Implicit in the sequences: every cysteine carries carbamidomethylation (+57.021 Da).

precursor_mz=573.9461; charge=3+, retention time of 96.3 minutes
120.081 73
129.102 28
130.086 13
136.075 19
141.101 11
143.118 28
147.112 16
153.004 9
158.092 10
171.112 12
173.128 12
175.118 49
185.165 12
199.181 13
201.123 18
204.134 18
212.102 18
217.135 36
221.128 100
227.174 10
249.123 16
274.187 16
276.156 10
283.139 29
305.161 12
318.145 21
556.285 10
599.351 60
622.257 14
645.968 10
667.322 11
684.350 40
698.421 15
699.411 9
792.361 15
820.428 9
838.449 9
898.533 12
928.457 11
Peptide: VAPAHSDNPFQFSFR (90%)
PTMs: none
Calculated monoisotopic mass: 1718.8165 Da
Matched intensity: 34%
Cleavages seen: 5 of 14
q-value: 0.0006
From protein: Probable ATP-binding protein YheS (PMI2807, B4EYX1)
Position in protein: 289-303
Organism: Proteus mirabilis
Residues the ladder does not order: V1-A2, P3-N8, P9-F10, F12-F14
Labelled peaks:
- 120.081: imm(F)
- 143.118: a2
- 158.092: y1-NH3
- 171.112: b2
- 175.118: y1
- 305.161: y2-NH3
- 556.285: y4
- 622.257: int PAHSDN
- 667.322: y5-NH3
- 684.350: y5
- 792.361: b8
- 928.457: y7

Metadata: The study covers Candida albicans and Proteus mirabilis HI4320. Sample conditions: strain: HI4320; medium: KBM cell culture medium; treatment: none (unconditioned medium); time: 5 h. Enzyme used for proteolysis: trypsin. Instrument | Q Exactive HF.